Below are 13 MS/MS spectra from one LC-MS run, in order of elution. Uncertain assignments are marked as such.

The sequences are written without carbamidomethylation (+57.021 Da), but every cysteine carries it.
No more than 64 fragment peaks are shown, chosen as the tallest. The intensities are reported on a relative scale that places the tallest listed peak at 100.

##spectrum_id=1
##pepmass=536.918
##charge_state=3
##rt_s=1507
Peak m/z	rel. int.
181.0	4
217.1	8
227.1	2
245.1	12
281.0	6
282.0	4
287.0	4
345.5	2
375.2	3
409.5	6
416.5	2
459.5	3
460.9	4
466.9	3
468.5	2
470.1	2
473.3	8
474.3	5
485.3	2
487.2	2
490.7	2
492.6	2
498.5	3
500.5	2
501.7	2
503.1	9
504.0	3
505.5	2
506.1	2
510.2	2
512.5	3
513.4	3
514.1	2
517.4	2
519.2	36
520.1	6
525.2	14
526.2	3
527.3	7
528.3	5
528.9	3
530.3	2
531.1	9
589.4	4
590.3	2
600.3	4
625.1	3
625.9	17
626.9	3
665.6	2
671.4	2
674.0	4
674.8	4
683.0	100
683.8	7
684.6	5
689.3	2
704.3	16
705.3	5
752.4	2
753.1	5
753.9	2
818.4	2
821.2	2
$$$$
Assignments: 217.1 -> a2, 245.1 -> b2, 459.5 -> y8^2, 531.1 -> parent-18^3, 625.9 -> y11^2, 683.0 -> y12^2, 818.4 -> y7
Best candidate: DENGEFVLN(deam)EEGKK
Confidence: highly likely
Monoisotopic mass: 1607.7315 Da
Protein match: Bifunctional protein FolD (folD, A0AAC9QSF5)
Position in protein: 237-250
Neutral mass: 1607.732 Da

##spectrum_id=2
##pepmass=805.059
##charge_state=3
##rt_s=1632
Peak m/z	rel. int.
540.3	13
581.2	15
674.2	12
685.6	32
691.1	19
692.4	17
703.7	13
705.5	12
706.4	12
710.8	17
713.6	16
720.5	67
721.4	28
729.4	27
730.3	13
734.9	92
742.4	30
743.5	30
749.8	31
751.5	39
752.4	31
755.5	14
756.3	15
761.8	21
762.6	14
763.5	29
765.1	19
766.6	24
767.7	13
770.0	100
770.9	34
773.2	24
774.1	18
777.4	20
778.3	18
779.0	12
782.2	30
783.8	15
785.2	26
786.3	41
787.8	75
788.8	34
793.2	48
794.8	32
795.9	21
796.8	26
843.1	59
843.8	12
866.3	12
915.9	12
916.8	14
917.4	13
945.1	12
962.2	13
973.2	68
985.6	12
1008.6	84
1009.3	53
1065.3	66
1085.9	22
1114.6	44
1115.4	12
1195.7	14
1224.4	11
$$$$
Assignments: 720.5 -> y13^2, 729.4 -> b7, 730.3 -> b7 iso1, 786.3 -> y22^3 or b8, 843.1 -> y16^2, 973.2 -> y18^2, 1008.6 -> y19^2, 1065.3 -> y20^2, 1114.6 -> y21^2
Best candidate: GQVIALM(ox)GSTGN(deam)STGPHSHFEIR
Confidence: highly likely
Monoisotopic mass: 2412.1492 Da
Neutral mass: 2412.155 Da

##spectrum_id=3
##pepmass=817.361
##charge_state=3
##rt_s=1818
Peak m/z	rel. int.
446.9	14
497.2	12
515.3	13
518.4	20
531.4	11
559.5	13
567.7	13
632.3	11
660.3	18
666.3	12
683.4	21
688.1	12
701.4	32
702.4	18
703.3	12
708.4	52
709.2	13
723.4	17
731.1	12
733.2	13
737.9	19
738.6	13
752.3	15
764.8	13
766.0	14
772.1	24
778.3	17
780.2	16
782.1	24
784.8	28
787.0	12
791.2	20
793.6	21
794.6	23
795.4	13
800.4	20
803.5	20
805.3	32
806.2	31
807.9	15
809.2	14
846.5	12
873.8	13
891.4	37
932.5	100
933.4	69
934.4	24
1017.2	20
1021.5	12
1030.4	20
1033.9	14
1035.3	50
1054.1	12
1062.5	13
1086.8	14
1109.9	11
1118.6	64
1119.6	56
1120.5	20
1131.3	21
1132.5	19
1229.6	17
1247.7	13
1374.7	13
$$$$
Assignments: 518.4 -> y10^2, 632.3 -> y12^2 or a6, 660.3 -> y13^2 or b6, 708.4 -> b14^2, 723.4 -> y6, 891.4 -> y8, 1021.5 -> b21-18^2, 1030.4 -> b21^2, 1035.3 -> y10, 1131.3 -> b11
Best candidate: NVGEMEDAN(deam)GIGQVGSPACGDIMK
Confidence: more likely than not
Could also be: NVGEMEDANGIGQ(deam)VGSPACGDIMK, less likely
The doubt is over which residue is modified.
Neutral mass: 2449.061 Da

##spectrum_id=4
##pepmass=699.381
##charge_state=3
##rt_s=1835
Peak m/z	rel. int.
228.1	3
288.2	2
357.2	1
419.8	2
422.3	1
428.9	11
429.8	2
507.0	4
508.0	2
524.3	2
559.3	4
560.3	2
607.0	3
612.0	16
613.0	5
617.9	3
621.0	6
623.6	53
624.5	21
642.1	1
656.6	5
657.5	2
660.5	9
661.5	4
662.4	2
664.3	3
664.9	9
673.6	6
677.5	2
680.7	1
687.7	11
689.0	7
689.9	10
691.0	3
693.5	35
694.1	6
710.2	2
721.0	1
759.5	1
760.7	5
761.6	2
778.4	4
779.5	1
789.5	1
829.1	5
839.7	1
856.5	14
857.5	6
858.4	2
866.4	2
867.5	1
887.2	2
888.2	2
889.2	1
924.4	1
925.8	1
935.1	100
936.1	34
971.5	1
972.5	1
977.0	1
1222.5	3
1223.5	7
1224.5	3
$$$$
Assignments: 228.1 -> b2, 428.9 -> y8^2, 507.0 -> b9^2, 559.3 -> y5, 560.3 -> y5 iso1, 607.0 -> y11^2, 612.0 -> b11-18^2, 621.0 -> b11^2, 623.6 -> y17^3, 660.5 -> y6, 661.5 -> y6 iso1, 693.5 -> parent-18^3, 778.4 -> y14^2, 829.1 -> y15^2, 856.5 -> y8, 857.5 -> y8 iso1, 935.1 -> y17^2, 1222.5 -> b11-18, 1223.5 -> b11-17, 1224.5 -> b11-17 iso1
Best candidate: QVPDTN(deam)EVKLDPVTGTLIR
Confidence: highly likely
Monoisotopic mass: 2095.1161 Da
Neutral mass: 2095.121 Da

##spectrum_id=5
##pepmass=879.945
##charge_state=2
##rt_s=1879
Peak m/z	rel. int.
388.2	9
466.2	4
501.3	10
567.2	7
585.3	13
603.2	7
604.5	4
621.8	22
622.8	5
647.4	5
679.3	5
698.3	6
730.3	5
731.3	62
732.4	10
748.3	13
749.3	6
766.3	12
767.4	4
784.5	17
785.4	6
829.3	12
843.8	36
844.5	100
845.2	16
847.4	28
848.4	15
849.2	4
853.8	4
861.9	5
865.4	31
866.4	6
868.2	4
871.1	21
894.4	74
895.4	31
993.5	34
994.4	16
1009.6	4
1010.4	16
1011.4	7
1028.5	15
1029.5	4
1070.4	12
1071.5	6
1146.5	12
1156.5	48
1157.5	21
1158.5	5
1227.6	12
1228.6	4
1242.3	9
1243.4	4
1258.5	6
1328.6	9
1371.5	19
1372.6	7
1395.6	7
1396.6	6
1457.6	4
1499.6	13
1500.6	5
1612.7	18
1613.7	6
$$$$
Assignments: 388.2 -> y3, 501.3 -> y4, 585.3 -> b6-18, 603.2 -> b6, 731.3 -> y6, 732.4 -> y6 iso1, 748.3 -> b7-18, 766.3 -> b7, 767.4 -> b7 iso1, 829.3 -> y14^2, 847.4 -> b8-18, 848.4 -> b8-18 iso1, 865.4 -> b8, 866.4 -> b8 iso1, 871.1 -> parent-18^2, 894.4 -> y7, 895.4 -> y7 iso1, 993.5 -> y8, 994.4 -> y8 iso1, 1010.4 -> b9-18, 1028.5 -> b9, 1029.5 -> b9 iso1, 1156.5 -> y9, 1157.5 -> y9 iso1, 1227.6 -> y10, 1228.6 -> y10 iso1, 1258.5 -> b11, 1328.6 -> y11, 1371.5 -> b12, 1372.6 -> b12 iso1, 1457.6 -> y12, 1499.6 -> b13, 1500.6 -> b13 iso1, 1612.7 -> b14, 1613.7 -> b14 iso1
Best candidate: TSIETAYVYN(deam)DIQIK
Confidence: highly likely
Monoisotopic mass: 1757.8723 Da
Neutral mass: 1757.875 Da

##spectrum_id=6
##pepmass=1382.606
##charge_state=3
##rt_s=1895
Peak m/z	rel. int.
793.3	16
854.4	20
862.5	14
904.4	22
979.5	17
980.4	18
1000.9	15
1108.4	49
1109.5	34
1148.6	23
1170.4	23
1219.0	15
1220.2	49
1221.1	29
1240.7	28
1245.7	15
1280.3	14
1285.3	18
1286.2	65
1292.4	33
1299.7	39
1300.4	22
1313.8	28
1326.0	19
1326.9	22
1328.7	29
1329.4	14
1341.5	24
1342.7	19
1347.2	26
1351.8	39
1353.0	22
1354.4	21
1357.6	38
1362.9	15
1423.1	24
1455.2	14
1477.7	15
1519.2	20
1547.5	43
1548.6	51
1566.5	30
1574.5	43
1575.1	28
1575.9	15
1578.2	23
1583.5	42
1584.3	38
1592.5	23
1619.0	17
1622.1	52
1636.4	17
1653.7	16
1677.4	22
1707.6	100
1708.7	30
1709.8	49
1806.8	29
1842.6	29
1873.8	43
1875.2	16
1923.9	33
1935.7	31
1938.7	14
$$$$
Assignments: 793.3 -> y7, 854.4 -> y15^2, 1108.4 -> y9, 1109.5 -> y9 iso1, 1170.4 -> b21^2, 1286.2 -> y23^2, 1292.4 -> y11, 1299.7 -> b23^2, 1342.7 -> y24^2, 1423.1 -> y25^2, 1519.2 -> b28^2, 1547.5 -> y14, 1548.6 -> y14 iso1, 1574.5 -> b14, 1583.5 -> b29^2, 1622.1 -> y29^2, 1707.6 -> y15, 1708.7 -> y15 iso1, 1806.8 -> y16, 1842.6 -> b33^2, 1923.9 -> y34^2, 1935.7 -> b35^2
Best candidate: KVATPYENPSVDCIGCTSCAQVCPTGAIEWSEDGETR via the M+1 peak
Confidence: about even
Could also be: KVATPYEN(deam)PSVDCIGCTSCAQVCPTGAIEWSEDGETR, less likely
The 1 Da shift has two readings: isotope or deamidation.
Neutral mass: 4144.796 Da (M+1 peak)

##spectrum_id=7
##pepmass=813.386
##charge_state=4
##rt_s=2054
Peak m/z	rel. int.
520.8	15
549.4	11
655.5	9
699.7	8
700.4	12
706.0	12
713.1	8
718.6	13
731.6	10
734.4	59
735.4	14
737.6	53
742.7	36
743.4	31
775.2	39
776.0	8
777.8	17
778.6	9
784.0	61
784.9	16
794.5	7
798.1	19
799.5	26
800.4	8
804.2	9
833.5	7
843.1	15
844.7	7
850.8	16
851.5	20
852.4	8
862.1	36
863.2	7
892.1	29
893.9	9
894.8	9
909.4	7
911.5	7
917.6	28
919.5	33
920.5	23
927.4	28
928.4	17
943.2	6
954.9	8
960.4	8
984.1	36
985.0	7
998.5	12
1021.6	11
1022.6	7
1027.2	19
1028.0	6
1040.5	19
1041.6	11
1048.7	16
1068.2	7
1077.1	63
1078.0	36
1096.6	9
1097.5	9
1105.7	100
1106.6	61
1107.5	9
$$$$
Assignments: 655.5 -> y11^2, 700.4 -> b7, 706.0 -> y12^2, 734.4 -> y13^2, 737.6 -> y21^3, 775.2 -> y22^3, 784.0 -> b17-18^2 or y14^2, 799.5 -> b8, 800.4 -> b8 iso1, 862.1 -> y16^2, 892.1 -> b19^2, 909.4 -> b10-18, 919.5 -> y17^2, 927.4 -> b10, 928.4 -> b10 iso1, 984.1 -> y18^2, 1040.5 -> b11, 1041.6 -> b11 iso1, 1048.7 -> y19^2, 1077.1 -> y20^2, 1097.5 -> b12, 1105.7 -> y21^2
Best candidate: GLSLEAEVGAIGGEEDGVVGTGEFADPEECKK via the M+1 peak
Confidence: almost certain
Monoisotopic mass: 3248.5031 Da
Protein match: Class II fructose-1,6-bisphosphate aldolase (fba, A0AAC9W3J7)
Position in protein: 129-160
Neutral mass: 3249.515 Da (M+1 peak)

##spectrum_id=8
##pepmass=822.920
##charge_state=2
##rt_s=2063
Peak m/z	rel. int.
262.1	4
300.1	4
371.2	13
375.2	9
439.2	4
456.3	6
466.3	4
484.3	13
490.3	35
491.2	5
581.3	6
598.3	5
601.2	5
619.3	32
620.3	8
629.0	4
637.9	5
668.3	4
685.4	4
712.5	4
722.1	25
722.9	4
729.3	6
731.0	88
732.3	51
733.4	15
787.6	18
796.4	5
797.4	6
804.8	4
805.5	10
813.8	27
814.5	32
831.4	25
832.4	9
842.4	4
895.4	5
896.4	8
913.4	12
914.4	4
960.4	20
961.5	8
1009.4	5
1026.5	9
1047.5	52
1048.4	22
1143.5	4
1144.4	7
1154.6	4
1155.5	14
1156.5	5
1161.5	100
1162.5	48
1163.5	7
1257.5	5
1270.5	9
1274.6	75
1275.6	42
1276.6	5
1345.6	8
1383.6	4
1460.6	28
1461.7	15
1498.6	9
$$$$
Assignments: 262.1 -> y2, 300.1 -> b3, 371.2 -> b4, 375.2 -> y3, 456.3 -> a5, 466.3 -> b5-18, 484.3 -> b5, 490.3 -> y4, 491.2 -> y4 iso1, 581.3 -> b6-17, 598.3 -> b6, 601.2 -> y5-18, 619.3 -> y5, 620.3 -> y5 iso1, 637.9 -> y11^2, 668.3 -> b7-17, 685.4 -> b7, 731.0 -> y13^2, 732.3 -> y6, 733.4 -> y6 iso1, 787.6 -> y14^2, 796.4 -> b8-18, 797.4 -> b8-17, 813.8 -> parent-18^2, 831.4 -> y7, 832.4 -> y7 iso1, 895.4 -> b9-18, 896.4 -> b9-17, 913.4 -> b9, 914.4 -> b9 iso1, 960.4 -> y8, 961.5 -> y8 iso1, 1009.4 -> b10-17, 1026.5 -> b10, 1047.5 -> y9, 1048.4 -> y9 iso1, 1143.5 -> y10-18, 1144.4 -> y10-17, 1155.5 -> b11, 1156.5 -> b11 iso1, 1161.5 -> y10, 1162.5 -> y10 iso1, 1257.5 -> y11-17, 1270.5 -> b12, 1274.6 -> y11, 1275.6 -> y11 iso1, 1345.6 -> y12, 1383.6 -> b13, 1460.6 -> y13, 1461.7 -> y13 iso1, 1498.6 -> b14
Best candidate: ALN(deam)ALNSEVLEDLDK
Confidence: almost certain
Monoisotopic mass: 1643.8254 Da
Neutral mass: 1643.825 Da

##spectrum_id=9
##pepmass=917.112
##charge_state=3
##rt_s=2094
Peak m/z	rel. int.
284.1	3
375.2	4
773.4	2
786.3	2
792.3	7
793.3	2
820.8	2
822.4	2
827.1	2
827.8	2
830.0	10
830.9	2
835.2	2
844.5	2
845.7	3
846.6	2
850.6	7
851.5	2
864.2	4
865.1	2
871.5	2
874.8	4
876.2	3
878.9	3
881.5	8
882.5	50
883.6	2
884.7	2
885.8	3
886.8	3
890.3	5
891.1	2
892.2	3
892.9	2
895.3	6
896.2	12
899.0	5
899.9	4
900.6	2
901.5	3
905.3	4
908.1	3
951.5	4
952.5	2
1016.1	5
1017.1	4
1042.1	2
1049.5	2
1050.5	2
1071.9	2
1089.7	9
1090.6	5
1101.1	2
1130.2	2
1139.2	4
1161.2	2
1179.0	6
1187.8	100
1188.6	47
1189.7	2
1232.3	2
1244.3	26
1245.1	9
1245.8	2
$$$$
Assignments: 375.2 -> b3, 830.0 -> y24^3, 850.6 -> y17^2, 951.5 -> y19^2, 1016.1 -> y20^2, 1049.5 -> b9, 1089.7 -> y21^2, 1139.2 -> y22^2, 1187.8 -> y23^2, 1244.3 -> y24^2
Best candidate: TCLPVFEAMGTNIIYEGGPGAGQHTK via the M+1 peak
Confidence: highly likely
Monoisotopic mass: 2747.3047 Da
Neutral mass: 2748.314 Da (M+1 peak)

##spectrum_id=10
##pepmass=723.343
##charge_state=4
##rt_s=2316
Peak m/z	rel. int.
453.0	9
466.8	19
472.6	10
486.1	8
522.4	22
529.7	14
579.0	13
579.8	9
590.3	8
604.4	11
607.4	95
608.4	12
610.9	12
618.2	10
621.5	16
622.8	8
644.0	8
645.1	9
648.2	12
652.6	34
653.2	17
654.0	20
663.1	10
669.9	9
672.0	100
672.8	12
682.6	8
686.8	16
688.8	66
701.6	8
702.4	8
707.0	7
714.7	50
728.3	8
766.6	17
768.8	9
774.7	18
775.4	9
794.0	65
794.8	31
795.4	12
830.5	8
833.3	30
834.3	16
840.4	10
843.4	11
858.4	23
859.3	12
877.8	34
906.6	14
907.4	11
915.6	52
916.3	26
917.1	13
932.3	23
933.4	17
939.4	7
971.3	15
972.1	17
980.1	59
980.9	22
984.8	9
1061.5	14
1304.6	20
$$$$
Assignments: 472.6 -> y8^2, 486.1 -> y13^3, 529.7 -> y14^3, 590.3 -> b5, 607.4 -> y11^2, 610.9 -> y16^3, 672.0 -> y12^2, 686.8 -> y18^3, 702.4 -> b6-17, 728.3 -> y13^2, 774.7 -> b13^2, 794.0 -> y14^2, 830.5 -> b14-18^2, 833.3 -> b7, 834.3 -> b7 iso1, 858.4 -> y15^2, 877.8 -> y23^3, 915.6 -> y16^2, 932.3 -> b8, 933.4 -> b8 iso1, 980.1 -> y17^2, 1061.5 -> b9, 1304.6 -> b11
Best candidate: FIN(deam)DVENVENEMLEGIVDAHPDYVK
Confidence: highly likely
Monoisotopic mass: 2889.3379 Da
Neutral mass: 2889.343 Da

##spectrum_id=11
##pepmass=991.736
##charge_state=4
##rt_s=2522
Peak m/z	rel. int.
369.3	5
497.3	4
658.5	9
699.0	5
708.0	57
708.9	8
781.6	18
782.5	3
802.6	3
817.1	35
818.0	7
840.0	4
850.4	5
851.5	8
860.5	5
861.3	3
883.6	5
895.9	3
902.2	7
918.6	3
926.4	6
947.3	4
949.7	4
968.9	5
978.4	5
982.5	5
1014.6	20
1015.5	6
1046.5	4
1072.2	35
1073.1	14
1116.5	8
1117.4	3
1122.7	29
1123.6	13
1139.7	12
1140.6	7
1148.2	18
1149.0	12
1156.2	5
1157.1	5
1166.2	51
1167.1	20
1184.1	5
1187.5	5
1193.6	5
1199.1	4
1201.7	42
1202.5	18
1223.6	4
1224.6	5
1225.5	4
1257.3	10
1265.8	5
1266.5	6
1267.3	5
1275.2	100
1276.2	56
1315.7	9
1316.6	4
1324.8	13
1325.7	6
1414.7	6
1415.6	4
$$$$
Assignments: 369.3 -> b4, 497.3 -> b6, 658.5 -> b15^2, 708.0 -> b16^2, 781.6 -> b17^2 or y14-18^2, 802.6 -> b9, 817.1 -> b18^2, 840.0 -> y15^2, 851.5 -> y8, 860.5 -> b19^2, 1014.6 -> y18^2, 1072.2 -> y19^2, 1116.5 -> b13, 1117.4 -> b13 iso1, 1122.7 -> y20^2, 1166.2 -> y21^2, 1187.5 -> b14, 1201.7 -> y22^2, 1275.2 -> y23^2, 1315.7 -> b15, 1316.6 -> b15 iso1, 1324.8 -> y24^2, 1414.7 -> b16, 1415.6 -> b16 iso1
Best candidate: VGVIGAGTM(ox)GSGIAQVFASTDGYEVVLCDIKQEFADGGK via the M+1 peak
Confidence: highly likely
Monoisotopic mass: 3961.9078 Da
Protein match: 3-hydroxybutyryl-CoA dehydrogenase (B2M23_01185, A0AAC9QR95)
Position in protein: 3-41
Neutral mass: 3962.915 Da (M+1 peak)

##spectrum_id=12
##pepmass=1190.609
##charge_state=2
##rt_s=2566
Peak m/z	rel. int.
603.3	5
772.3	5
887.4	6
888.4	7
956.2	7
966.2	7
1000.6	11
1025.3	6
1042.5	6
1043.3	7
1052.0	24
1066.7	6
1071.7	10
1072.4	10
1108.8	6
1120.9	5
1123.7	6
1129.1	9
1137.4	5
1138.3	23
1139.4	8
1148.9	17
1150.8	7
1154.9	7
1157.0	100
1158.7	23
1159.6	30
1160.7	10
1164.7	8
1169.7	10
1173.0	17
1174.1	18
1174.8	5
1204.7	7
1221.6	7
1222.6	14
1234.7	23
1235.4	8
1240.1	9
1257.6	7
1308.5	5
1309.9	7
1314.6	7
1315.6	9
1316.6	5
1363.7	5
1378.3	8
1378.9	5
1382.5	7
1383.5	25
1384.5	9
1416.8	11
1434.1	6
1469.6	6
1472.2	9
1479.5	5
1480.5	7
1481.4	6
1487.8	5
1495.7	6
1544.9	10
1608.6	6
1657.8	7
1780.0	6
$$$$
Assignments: 887.4 -> y8, 1000.6 -> y9, 1071.7 -> y10, 1158.7 -> y11, 1204.7 -> b11-18, 1222.6 -> b11, 1257.6 -> y12, 1363.7 -> b13-17, 1544.9 -> y15, 1657.8 -> y16
Best candidate: DYPAEFIQ(deam)TGVSAIDGLNTLVR
Confidence: more likely than not
Neutral mass: 2379.203 Da

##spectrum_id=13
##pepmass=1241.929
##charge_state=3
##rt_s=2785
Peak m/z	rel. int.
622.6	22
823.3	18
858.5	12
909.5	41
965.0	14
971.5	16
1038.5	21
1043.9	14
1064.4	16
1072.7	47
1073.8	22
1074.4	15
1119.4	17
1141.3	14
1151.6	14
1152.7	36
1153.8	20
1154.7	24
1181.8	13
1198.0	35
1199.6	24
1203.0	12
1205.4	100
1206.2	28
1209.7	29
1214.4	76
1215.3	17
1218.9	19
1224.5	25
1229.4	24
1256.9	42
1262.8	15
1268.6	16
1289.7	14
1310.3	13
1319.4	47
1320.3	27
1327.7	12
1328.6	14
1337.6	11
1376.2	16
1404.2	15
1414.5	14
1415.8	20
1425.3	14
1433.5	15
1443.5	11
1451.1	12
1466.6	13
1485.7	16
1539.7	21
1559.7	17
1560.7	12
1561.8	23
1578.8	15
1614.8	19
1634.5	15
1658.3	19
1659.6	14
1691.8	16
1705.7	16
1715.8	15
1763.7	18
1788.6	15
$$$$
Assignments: 858.5 -> b8, 909.5 -> y8, 971.5 -> b9, 1038.5 -> y9, 1043.9 -> y18^2, 1072.7 -> y19^2, 1151.6 -> y10, 1198.0 -> y21^2, 1199.6 -> b11, 1319.4 -> y23^2, 1328.6 -> b12, 1337.6 -> y12, 1376.2 -> y24^2, 1415.8 -> b13, 1466.6 -> y13, 1578.8 -> b14, 1614.8 -> b29^2, 1658.3 -> b30^2, 1691.8 -> y30^2, 1763.7 -> b16, 1788.6 -> b32^2
Best candidate: NLIDTATEILN(deam)ESYGQYDDVESVIESAEQSIFK via the M+2 peak
Confidence: more likely than not
Could also be: NLIDTATEILNESYGQ(deam)YDDVESVIESAEQSIFK via the M+2 peak, less likely
Neutral mass: 3722.765 Da (M+2 peak)

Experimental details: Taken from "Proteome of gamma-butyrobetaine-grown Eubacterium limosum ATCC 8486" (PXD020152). This one is from Eubacterium limosum. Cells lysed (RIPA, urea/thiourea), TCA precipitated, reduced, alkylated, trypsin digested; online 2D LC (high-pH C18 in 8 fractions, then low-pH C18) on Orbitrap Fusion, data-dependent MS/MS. The sample: strain: ATCC 8486; genome: CP019962.1; material: cells; treatment: gamma-butyrobetaine as growth substrate; dose: 50 mM; medium: defined anaerobic low salt medium. The digesting enzyme was trypsin. Instrument: Orbitrap Fusion. Fragment tolerance: 0.5 m/z.